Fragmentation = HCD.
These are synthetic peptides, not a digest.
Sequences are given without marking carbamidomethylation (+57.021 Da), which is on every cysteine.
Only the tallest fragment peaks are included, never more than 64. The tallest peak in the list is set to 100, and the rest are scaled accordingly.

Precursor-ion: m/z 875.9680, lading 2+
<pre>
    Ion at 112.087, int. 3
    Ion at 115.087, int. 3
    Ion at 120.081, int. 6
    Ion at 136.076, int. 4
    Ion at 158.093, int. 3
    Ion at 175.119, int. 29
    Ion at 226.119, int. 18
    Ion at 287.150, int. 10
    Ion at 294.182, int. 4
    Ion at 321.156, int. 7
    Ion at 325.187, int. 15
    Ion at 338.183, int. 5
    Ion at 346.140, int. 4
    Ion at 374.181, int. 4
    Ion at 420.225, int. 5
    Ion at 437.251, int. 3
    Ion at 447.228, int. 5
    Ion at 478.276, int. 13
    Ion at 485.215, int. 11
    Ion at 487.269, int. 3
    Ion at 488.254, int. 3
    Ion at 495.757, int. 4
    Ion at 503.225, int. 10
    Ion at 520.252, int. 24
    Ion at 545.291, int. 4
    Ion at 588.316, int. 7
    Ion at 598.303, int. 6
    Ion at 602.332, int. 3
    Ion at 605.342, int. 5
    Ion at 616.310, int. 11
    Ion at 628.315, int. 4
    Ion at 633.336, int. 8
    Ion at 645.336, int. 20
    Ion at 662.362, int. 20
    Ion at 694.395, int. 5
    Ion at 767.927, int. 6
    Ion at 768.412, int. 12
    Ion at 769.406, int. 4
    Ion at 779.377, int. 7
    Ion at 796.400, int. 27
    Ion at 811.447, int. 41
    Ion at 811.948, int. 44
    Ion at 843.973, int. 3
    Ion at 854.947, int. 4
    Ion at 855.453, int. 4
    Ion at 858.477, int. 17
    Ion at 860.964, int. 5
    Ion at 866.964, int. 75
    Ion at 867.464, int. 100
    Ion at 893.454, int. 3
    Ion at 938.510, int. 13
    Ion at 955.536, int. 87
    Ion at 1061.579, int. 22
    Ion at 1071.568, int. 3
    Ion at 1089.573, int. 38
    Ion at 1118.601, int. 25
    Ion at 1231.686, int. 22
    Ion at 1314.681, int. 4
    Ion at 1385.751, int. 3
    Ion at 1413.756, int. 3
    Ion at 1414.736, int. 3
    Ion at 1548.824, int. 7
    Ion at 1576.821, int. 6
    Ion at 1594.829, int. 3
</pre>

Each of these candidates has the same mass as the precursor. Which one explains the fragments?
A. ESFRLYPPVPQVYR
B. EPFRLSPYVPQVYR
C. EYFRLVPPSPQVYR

A
b and y ion matches: 23 for A, 11 for B and 10 for C.

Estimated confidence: near certain, 99%
Fragment matches: 867.464 [parent-NH3++], 955.536 [y8], 866.964 [parent-H2O++], 811.948 [y13++ 13C], 811.447 [y13++], 1089.573 [b9], 175.119 [y1], 796.400 [b6], 1118.601 [y9], 520.252 [b4], 1231.686 [y10], 1061.579 [a9], 645.336 [y5-NH3], 662.362 [y5], 226.119 [PQ internal], 858.477 [y7], 325.187 [VPQ internal], 478.276 [y8++], 938.510 [y8-NH3], 616.310 [b5-NH3], 503.225 [b4-NH3], 633.336 [b5], 321.156 [y2-NH3], 779.377 [b6-NH3], 1548.824 [a13], 1576.821 [b13], 120.081 [F immonium], 767.927 [y12++], 605.342 [a5], 447.228 [b7++], 420.225 [y3-NH3], 694.395 [y11++], 338.183 [y2], 1314.681 [b11], 294.182 [PPV internal], 136.076 [Y immonium], 495.757 [b8++], 346.140 [b3-H2O], 545.291 [b9++], 158.093 [y1-NH3], 437.251 [y3], 488.254 [PQVY internal], 1413.756 [b12], 1071.568 [b9-H2O], 112.087 [R-NH3 immonium], 1385.751 [a12], 893.454 [b7]